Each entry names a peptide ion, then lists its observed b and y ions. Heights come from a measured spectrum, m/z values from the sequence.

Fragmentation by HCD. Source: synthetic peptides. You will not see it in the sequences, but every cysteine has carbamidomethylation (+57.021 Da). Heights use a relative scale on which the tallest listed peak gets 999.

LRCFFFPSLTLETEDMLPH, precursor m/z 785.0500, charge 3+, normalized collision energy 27
156.077|97 (y_1)
253.130|999 (y_2)
366.214|98 (y_3)
497.254|83 (y_4)
612.281|212 (y_5)
635.326|249 (b_10++)
724.360|231 (b_5)
741.324|111 (y_6)
756.389|107 (b_12++)
842.371|419 (y_7)
871.428|883 (b_6)
871.435|883 (b_14++)
971.414|474 (y_8)
1055.513|98 (b_8)
1168.597|118 (b_9)
1185.546|105 (y_10)

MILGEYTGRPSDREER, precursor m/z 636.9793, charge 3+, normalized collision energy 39
175.119|999 (y_1)
245.132|560 (b_2)
295.156|152 (y_4++)
304.162|342 (y_2)
433.204|162 (y_3)
589.305|245 (y_4)
601.797|51 (y_10++)
683.329|110 (y_11++)
738.867|61 (b_13++)
776.361|159 (y_13++)
803.388|336 (b_14++)
832.903|182 (y_14++)
888.417|55 (y_7)
889.445|103 (y_15++)

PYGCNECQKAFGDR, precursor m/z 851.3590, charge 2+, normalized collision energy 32
175.119|362 (y_1)
261.123|208 (b_2)
290.146|28 (y_2)
318.145|144 (b_3)
347.167|295 (y_3)
478.175|105 (b_4)
494.236|331 (y_4)
565.273|534 (y_5)
592.218|41 (b_5)
612.775|36 (y_10++)
692.790|162 (y_11++)
693.368|252 (y_6)
721.301|999 (y_12++)
802.833|774 (y_13++)
821.426|128 (y_7)
981.457|358 (y_8)
1009.350|46 (b_8)
1110.500|169 (y_9)
1137.445|142 (b_9)
1208.482|91 (b_10)
1224.543|252 (y_10)
1355.551|29 (b_11)
1384.573|108 (y_11)
1441.595|263 (y_12)
1604.658|33 (y_13)